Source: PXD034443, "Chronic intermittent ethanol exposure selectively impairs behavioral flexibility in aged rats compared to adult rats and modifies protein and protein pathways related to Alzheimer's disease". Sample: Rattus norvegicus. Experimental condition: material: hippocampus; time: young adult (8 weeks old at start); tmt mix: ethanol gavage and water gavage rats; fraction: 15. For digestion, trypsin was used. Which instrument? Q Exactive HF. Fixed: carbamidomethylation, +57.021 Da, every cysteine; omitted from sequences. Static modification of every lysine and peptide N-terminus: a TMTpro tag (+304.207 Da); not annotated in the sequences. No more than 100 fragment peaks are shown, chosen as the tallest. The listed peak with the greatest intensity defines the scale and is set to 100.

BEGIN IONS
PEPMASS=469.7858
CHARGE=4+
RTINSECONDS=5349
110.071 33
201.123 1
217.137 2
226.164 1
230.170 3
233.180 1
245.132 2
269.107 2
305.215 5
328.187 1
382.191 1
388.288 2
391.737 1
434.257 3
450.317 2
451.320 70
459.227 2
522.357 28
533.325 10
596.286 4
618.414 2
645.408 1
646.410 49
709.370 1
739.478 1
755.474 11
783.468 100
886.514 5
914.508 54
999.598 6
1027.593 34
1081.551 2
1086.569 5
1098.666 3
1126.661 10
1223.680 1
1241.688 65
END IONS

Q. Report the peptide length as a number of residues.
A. Residues: 11.

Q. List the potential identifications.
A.
1. EVLHMLVDLAK	firm

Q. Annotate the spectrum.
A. y1 +K at 451.320; y1^2 at 226.164; y2 +A at 522.357; b1 +E at 434.257; b2 +V at 533.325; b3 +L at 646.410; b4 +H at 783.468; b5 +M at 914.508; b6 +L at 1027.593; b7 +V at 1126.661; b8 +D at 1241.688; b8-18 at 1223.680; a3 at 618.414; a4 at 755.474; a5 at 886.514; a6 at 999.598; a7 at 1098.666; internal ML-28 at 217.137; internal ML at 245.132; internal HM at 269.107; internal LVD at 328.187; internal LHM at 382.191; internal MLVD at 459.227; imm H at 110.071; tag ion at 305.215

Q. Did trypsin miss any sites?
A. Count: 0.